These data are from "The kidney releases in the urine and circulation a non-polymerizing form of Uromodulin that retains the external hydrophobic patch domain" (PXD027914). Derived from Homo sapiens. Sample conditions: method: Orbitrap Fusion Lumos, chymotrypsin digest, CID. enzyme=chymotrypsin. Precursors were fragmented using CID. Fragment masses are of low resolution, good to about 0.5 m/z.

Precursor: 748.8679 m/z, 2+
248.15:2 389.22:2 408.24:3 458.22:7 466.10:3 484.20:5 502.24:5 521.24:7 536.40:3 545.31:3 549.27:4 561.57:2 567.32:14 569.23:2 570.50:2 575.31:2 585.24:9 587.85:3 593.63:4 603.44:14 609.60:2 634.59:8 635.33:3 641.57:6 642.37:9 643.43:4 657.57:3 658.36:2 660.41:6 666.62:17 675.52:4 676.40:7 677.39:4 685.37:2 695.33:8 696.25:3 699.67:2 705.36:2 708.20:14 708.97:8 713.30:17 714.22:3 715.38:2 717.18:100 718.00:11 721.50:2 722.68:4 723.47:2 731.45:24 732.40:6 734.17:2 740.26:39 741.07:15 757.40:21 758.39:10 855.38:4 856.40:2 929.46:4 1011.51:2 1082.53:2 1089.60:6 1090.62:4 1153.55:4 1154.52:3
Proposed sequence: SQKAARN[Deamidated]GM[Oxidation]KNQF (confidence 98%)
Modifications: deamidation on N7 and oxidation on M9 | Monoisotopic mass: 1495.7202 Da | Error: +0.7 ppm | Matched intensity: 21% | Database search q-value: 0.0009 | Source protein: Glypican-3 (GPC3, P51654) | Species: Homo sapiens | Measured neutral mass: 1495.721 Da | Residues the ladder does not order: Q2-K3, G8-M9, N11-Q12
Matched peaks:
408.24: y3
458.22: a5
536.40: y4
642.37: b6
643.43: b6+i
666.62: b12(2+)
705.36: y12(2+)
757.40: b7
758.39: b7+i
855.38: y7
856.40: y7+i
1011.51: y8
1082.53: y9
1089.60: b10
1090.62: b10+i
1153.55: y10
1154.52: y10+i